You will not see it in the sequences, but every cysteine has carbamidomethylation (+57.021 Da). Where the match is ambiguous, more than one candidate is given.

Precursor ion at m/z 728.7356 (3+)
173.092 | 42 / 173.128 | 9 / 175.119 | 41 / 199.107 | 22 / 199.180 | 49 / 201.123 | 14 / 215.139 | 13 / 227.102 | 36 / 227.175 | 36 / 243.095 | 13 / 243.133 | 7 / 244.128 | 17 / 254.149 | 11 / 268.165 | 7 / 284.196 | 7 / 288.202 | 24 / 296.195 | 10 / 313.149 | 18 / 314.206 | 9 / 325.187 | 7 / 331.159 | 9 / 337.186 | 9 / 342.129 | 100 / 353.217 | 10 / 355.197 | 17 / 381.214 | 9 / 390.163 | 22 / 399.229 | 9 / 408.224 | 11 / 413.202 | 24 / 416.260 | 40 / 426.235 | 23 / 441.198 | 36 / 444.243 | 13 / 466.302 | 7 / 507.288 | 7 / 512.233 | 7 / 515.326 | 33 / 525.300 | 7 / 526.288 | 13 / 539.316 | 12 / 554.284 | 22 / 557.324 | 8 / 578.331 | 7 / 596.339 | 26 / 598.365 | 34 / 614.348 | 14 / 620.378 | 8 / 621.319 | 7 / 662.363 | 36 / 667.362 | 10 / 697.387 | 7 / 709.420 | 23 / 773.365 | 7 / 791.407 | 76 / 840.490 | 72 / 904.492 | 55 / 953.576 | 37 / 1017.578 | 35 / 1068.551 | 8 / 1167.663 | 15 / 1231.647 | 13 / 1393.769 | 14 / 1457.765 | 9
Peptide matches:
1. TAASLLGLPEDVLLEM(ox)VQIR (secure)
Modified residues: oxidation on M16
Matched intensity: 83%
Cleavages seen: 17 of 19
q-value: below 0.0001
Protein match: Unconventional myosin-XIX (MYO19, Q96H55)
Location: 333-352
Organism: Homo sapiens
Measured neutral mass: 2183.185 Da
Order not fixed by the main ion series: T1-A2, P9-E10
Peaks accounted for: y1 (175.119), y2 (288.202), y3 (416.260), y4 (515.326), y5 (662.363), y6 (791.407), y7 (904.492), y8 (1017.578), y10 (1231.647), y12 (1457.765), b2 (173.092), b3 (244.128), b4 (331.159), b5 (444.243), b6 (557.324), b7 (614.348), b11 (1068.551), b14 (1393.769), y3-NH3 (399.229), y5-CH4SO (598.365), y7-CH4SO (840.490), y8-CH4SO (953.576), y10-CH4SO (1167.663), b4-H2O (313.149), b5-H2O (426.235), b6-H2O (539.316), b7-H2O (596.339), b8-H2O (709.420), int SL-CO (173.128), int PE-CO (199.107), int LL-CO (199.180), int SL (201.123), int LE-CO (215.139), int PE (227.102), int LL (227.175), int LE (243.133), int GLP (268.165), int LLG (284.196), int SLL-H2O (296.195), int SLL (314.206), int PED (342.129), int PEDV (441.198), int PEDVLL (667.362)

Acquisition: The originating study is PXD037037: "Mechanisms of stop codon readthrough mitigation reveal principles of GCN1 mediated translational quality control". Organisms in this study: Caenorhabditis elegans and Homo sapiens. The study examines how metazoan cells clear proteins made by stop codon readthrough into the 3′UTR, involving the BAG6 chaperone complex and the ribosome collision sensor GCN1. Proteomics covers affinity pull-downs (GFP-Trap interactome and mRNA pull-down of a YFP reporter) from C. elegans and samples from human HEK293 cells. Proteins were cut into peptides with trypsin. The peptide ions were fragmented by HCD; the mass spectrometer was Q Exactive HF.